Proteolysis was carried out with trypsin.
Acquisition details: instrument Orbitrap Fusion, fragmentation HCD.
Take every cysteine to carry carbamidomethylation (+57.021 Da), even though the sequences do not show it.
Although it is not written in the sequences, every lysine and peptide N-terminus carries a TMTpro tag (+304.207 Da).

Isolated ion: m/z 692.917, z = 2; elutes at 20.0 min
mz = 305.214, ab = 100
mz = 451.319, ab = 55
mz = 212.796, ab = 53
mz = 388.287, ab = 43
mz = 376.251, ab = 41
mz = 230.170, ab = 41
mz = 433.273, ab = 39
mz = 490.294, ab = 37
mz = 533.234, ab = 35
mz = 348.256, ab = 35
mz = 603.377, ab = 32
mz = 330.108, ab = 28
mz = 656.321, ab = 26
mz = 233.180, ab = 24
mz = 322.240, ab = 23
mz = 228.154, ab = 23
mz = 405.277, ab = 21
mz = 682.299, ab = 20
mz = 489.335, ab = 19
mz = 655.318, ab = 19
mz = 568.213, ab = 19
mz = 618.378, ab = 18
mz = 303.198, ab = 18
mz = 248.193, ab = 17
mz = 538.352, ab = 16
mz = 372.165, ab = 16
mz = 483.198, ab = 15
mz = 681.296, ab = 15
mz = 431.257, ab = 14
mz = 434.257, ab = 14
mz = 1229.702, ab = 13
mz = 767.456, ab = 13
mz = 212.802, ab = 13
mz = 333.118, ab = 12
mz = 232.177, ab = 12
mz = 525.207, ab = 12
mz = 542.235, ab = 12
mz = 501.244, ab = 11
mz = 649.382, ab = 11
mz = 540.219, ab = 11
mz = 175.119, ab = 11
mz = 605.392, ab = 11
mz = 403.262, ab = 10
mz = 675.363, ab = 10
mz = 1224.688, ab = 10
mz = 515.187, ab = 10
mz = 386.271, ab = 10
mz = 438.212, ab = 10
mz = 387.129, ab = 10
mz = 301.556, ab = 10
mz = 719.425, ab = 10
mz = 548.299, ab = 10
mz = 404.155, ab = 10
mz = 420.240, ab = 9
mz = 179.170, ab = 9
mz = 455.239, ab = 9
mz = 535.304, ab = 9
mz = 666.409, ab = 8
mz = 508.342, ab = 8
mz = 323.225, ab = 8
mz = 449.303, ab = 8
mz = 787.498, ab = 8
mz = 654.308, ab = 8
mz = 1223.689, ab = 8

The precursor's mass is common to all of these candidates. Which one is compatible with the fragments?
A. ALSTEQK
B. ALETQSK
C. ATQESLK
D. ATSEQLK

Choice B, ALETQSK.

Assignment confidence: 99%
Fragment matches: intact tag (305.214), a1 (348.256), b1 (376.251), y1 (451.319), b2 (489.335), y2 (538.352), b3 (618.378), y3-NH3 (649.382), y3 (666.409), b4 (719.425), y4 (767.456)